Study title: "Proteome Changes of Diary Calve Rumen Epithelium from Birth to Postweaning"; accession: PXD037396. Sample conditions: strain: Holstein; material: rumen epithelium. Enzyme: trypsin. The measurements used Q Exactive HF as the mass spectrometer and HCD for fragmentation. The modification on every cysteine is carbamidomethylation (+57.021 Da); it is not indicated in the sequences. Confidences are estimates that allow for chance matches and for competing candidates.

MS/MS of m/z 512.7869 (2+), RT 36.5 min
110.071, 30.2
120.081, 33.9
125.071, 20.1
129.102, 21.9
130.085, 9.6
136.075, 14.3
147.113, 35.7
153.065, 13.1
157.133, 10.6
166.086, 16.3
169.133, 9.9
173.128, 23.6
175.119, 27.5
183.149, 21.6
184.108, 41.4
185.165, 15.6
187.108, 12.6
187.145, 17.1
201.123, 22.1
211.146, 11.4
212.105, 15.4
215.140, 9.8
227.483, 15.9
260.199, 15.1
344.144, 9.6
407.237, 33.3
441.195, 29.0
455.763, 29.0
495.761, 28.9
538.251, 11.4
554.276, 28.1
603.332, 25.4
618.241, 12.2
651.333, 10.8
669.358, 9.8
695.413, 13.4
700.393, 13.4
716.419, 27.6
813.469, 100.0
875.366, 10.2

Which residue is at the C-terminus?
Residue: lysine (K).

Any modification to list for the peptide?
No, nothing to report.

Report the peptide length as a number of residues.
9 residues in total.

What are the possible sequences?
NPPIDDLIK
Confidence: near certain, 99%

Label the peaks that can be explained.
129.102 y1-18 | 130.085 y1-17 | 147.113 y1 | 184.108 a2 | 212.105 b2 | 260.199 y2 | 344.144 internal IDD | 407.237 y7(2+) | 441.195 internal PIDD | 455.763 y8(2+) | 538.251 internal PPIDD | 603.332 y5 | 651.333 internal PPIDDL | 716.419 y6 | 813.469 y7

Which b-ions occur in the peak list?
b2.

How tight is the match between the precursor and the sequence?
Against the calculated m/z of 512.7873, the error is -0.8 ppm.